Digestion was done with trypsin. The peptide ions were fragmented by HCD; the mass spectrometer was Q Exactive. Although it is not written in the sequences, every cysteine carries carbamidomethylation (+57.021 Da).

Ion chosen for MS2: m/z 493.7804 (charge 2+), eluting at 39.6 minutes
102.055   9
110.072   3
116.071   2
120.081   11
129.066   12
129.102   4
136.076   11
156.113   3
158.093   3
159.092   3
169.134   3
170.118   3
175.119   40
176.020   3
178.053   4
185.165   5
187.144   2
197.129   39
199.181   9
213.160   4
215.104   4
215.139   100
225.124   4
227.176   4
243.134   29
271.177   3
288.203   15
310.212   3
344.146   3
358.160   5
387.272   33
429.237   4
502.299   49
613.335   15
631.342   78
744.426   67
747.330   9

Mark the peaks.
102.055 a1
158.093 y1-NH3
175.119 y1
185.165 int. VI-CO
199.181 int. II-CO
213.160 int. VI
215.104 int. DV
215.139 a2
225.124 b2-H2O
227.176 int. II
243.134 b2
271.177 y2-NH3
288.203 y2
344.146 int. EDV
358.160 int. IED
387.272 y3
502.299 y4
613.335 y5-H2O
631.342 y5
744.426 y6

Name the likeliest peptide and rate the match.
1. EIIEDVIR: firm, 99%

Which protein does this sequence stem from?
alanine transaminase (A0A1I8ICK6), residues 757 to 764 (shared; other genes: 4).

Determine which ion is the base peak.
Peak at m/z 215.139, assigned a2: the first 2 residues (EI), charge 1+, minus CO.

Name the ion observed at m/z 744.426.
The peak at m/z 744.426 is y6: the last 6 residues (IEDVIR), charge 1+.